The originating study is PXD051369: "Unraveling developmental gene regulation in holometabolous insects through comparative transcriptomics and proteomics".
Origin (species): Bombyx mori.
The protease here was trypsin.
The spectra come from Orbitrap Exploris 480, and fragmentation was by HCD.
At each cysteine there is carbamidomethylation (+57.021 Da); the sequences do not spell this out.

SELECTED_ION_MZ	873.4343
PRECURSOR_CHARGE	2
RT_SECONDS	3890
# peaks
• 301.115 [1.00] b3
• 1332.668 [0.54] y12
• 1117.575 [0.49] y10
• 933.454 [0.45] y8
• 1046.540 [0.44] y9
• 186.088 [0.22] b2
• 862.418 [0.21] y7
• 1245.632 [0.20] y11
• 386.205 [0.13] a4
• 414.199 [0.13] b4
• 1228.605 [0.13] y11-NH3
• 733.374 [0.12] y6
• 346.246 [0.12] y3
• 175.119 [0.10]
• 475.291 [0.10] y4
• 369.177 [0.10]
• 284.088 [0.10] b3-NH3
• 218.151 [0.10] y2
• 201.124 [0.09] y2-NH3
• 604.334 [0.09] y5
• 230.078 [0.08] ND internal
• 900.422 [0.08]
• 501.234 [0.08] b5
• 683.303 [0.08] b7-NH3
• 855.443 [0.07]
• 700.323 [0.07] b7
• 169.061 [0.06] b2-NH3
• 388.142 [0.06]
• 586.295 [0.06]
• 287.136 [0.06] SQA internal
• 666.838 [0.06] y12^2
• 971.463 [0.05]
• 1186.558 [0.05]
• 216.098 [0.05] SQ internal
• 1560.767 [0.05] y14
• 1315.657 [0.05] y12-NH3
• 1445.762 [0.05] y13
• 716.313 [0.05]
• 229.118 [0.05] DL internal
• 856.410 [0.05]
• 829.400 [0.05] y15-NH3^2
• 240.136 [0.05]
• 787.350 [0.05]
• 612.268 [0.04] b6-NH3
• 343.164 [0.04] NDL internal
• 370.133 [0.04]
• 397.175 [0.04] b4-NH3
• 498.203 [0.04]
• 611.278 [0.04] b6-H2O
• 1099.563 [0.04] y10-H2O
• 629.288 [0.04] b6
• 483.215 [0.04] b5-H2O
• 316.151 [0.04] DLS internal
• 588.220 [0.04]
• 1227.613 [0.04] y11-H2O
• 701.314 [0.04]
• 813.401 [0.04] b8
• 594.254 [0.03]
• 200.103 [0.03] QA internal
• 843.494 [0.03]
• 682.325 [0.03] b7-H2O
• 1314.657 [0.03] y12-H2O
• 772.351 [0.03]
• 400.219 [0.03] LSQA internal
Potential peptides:
#1 ANDLSQALAEEEEKAK	0.99
PTMs: none
Chemical formula: C72H120N20O30
Mass error: +3.5 ppm
Share of listed intensity explained: 85%
Backbone bonds with an ion: 13 of 15
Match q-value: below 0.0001